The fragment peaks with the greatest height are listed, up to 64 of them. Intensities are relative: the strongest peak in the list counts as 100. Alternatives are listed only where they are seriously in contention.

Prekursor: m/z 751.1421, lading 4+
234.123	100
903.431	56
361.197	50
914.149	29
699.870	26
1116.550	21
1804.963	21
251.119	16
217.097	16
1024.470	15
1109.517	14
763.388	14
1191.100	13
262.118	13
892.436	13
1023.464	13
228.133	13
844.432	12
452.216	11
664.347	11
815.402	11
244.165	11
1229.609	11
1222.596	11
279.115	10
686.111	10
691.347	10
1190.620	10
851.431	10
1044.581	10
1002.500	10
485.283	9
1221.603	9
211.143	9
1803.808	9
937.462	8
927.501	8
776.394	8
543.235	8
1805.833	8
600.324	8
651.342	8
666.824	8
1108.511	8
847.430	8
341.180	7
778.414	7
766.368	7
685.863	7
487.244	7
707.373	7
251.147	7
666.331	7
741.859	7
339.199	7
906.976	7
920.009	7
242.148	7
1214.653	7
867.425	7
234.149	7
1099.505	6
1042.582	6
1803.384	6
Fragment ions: 211.143: int(PL) | 228.133: int(LN) | 234.123: a_2 | 242.148: int(LQ) | 262.118: b_2 | 339.199: int(PLQ) | 341.180: int(PDK) | 361.197: y_2 | 452.216: y_7^2+ | 600.324: b_5 | 651.342: b_11^2+ | 685.863: y_24^4+ | 686.111: y_24^4+ M+1 | 691.347: y_5 | 707.373: y_12^2+ | 763.388: y_13-17^2+ | 815.402: y_14^2+ | 903.431: y_7 | 914.149: y_24^3+ | 1002.500: y_8 | 1099.505: y_9-17 | 1116.550: y_9 | 1229.609: y_10
Rank 1: NFPLQFGREVLASEAILNVPDKSDWR (strong)
Elemental formula: C136H209N37O40 | Precursor mass error: -2.2 ppm | Share of listed intensity explained: 51% | Protein match: CWF19-like protein 1 (CWF19L1, Q69YN2) | Protein positions: 484-509 | Protein's organism: Homo sapiens | Observed mass: 3000.539 Da | Residues whose order the peaks leave open: N1-F2, P3-Q5, F6-L11, S13-E14, A15-I16, P20-D21, K22-D24, W25-R26

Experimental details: Sample: Homo sapiens. The study asks which proteins interact with the previously uncharacterised protein CYYR1. HEK293 cells were transfected with GFP-CYYR1 or GFP alone, and lysates were purified on GFP-Trap resin and compared by label-free quantitative proteomics, with five biological replicates per condition. Sample details: strain: HEK293; material: cell lysate; extract: GFP-Trap affinity pull-down. Protein digestion was performed with trypsin. MS instrument: Q Exactive HF-X | fragmentation: HCD.